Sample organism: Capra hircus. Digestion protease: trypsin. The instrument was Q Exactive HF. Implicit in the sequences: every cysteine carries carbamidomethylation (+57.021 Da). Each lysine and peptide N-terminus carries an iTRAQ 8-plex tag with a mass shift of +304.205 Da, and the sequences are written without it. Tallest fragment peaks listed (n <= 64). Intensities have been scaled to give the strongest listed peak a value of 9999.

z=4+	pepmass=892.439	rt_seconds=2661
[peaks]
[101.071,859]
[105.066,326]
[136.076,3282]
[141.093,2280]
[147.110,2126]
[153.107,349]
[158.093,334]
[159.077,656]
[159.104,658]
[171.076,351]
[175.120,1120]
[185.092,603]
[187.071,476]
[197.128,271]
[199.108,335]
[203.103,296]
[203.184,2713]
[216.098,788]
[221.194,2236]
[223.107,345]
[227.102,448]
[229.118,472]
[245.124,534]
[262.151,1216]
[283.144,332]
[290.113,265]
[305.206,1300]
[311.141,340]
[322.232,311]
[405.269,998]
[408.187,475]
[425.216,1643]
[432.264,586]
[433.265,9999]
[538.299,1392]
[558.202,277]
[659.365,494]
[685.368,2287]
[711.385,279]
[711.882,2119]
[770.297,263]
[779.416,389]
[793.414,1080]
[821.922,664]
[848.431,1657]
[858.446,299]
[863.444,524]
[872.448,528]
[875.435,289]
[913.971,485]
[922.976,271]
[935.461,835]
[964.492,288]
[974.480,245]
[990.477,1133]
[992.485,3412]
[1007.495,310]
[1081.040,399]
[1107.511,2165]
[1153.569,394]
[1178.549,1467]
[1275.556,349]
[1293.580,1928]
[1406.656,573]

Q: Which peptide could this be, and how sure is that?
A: QPESEDKYGTTTSQLDADGSYFLYSR
Certainty: 0.99

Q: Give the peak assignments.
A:
433.265: b1
992.485: y8
136.076: imm. Y
685.368: y5
1107.511: y9
711.882: b7²⁺
1293.580: y11
848.431: y6
425.216: y3
1178.549: y10
538.299: y4
262.151: y2
990.477: b6
175.120: y1
793.414: b8²⁺
405.269: a1
101.071: imm. Q
935.461: y7
216.098: internal-SQ
821.922: b9²⁺
159.077: internal-GT
185.092: internal-TT-H2O
1406.656: y12
245.124: y2-NH3
872.448: b10²⁺
863.444: b10-H2O²⁺
659.365: b3
913.971: b11-H2O²⁺
187.071: internal-DA
408.187: y3-NH3
229.118: internal-LD
227.102: internal-PE
1081.040: b14²⁺
1275.556: y11-H2O
311.141: internal-YF
199.108: internal-PE-CO
158.093: y1-NH3
283.144: internal-YF-CO
203.103: internal-TT
875.435: b5
964.492: b12-H2O²⁺
558.202: internal-PESED
922.976: b11²⁺
974.480: y8-H2O

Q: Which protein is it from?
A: Ig-like domain-containing protein (A0A452F0Q0), residues 236 to 261 (not unique: other genes encoding it, 1).

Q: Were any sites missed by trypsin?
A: 1 missed: after K7.